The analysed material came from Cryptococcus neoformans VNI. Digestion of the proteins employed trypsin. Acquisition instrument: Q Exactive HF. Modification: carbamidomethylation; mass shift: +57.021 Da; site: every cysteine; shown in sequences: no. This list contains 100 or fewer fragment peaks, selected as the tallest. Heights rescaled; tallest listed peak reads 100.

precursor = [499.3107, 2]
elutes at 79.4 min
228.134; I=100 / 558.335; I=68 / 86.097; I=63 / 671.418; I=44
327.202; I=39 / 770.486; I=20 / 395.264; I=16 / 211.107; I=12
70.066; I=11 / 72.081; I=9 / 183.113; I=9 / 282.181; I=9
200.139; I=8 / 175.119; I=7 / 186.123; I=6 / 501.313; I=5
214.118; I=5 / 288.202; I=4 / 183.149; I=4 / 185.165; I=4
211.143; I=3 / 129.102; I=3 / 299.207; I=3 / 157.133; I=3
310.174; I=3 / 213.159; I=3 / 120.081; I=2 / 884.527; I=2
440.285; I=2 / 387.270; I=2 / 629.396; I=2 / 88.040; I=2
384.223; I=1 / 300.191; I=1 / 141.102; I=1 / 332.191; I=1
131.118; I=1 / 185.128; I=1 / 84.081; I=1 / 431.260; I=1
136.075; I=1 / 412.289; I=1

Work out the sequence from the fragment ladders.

A neutral mass of 996.607 Da follows from the precursor at m/z 499.3107 with charge 2+.

y ions in order from the C-terminus, measured from water plus a proton (19.018):
y1 175.119: +156.101 = R
y2 288.202: +113.083 = L/I
y3 387.270: +99.068 = V
y4 501.313: +114.043 = N
y5 558.335: +57.022 = G
y6 671.418: +113.083 = L/I
y7 770.486: +99.068 = V
y8 884.527: +114.041 = N
End of the y ladder to MH+: 113.09 = L/I

b ladder (N-terminus first), start = proton (1.007):
b2 228.134: +227.127 = a gap that could be A + R, or L/I + N, or Q + V
b3 327.202: +99.068 = V
b4 440.285: +113.083 = L/I

matched_peptide = LNVLGNVIR; calculated_mass = 996.608 Da. The ladders do not distinguish L from I.

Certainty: confident
Identified fragments: immonium V (72.08), immonium L/I (86.10), y1 (175.12), int VL-CO (185.17), int NV-CO (186.12), a2 (200.14), b2-NH3 (211.11), int VL (213.16), int NV (214.12), b2 (228.13), y2 (288.20), a3 (299.21), b3-NH3 (310.17), b3 (327.20), int NVLG (384.22), y3 (387.27), a4 (412.29), b4 (440.29), y4 (501.31), y5 (558.34), y6 (671.42), y7 (770.49), y8 (884.53)